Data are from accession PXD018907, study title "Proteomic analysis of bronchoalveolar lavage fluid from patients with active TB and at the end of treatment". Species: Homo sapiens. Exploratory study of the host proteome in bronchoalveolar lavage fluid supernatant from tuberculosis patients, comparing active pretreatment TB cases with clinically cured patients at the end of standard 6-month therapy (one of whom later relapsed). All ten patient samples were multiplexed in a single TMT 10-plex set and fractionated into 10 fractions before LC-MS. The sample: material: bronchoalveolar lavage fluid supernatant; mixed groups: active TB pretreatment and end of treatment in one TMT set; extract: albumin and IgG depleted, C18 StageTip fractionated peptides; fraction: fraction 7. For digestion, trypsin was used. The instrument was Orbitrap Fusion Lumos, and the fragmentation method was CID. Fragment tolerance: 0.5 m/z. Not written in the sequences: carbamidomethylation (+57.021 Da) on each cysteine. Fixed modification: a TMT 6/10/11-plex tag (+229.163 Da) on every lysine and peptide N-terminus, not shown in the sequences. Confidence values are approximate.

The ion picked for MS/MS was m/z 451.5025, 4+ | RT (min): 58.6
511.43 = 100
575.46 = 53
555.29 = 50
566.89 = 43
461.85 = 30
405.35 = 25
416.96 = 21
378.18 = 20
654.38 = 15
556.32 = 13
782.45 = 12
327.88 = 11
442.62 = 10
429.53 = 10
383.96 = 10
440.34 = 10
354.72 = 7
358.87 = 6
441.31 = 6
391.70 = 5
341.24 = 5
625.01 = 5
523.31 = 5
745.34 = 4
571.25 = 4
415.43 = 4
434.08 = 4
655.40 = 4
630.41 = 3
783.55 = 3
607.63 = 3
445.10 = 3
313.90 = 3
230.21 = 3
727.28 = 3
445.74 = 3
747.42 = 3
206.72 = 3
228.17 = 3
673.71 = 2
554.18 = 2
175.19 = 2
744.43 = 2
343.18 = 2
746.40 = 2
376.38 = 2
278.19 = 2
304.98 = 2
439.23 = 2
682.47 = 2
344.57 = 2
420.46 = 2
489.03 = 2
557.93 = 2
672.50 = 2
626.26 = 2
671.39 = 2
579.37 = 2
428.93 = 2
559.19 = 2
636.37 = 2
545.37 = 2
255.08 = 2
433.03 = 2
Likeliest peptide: PIDVQVITHHMQR
Chance of being right: 99%
Runners-up: nothing close
Formula: C76[13C]4H132N23[15N]O21S; Mass error: -0.8 ppm; Share of listed intensity explained: 69%; Cleavages seen: 9 of 12; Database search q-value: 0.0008; Precursor neutral mass: 1801.981 Da
Fragment ions:
175.19 y1
571.25 y4
354.72 y5++
405.35 y6++
461.85 y7++
511.43 y8++
575.46 y9++
383.96 y9+++
625.01 y10++
416.96 y10+++
440.34 b2
555.29 b3
654.38 b4
327.88 b4++
782.45 b5
378.18 y9-H2O+++ or y9-NH3+++
556.32 b3 M+1
655.40 b4 M+1
783.55 b5 M+1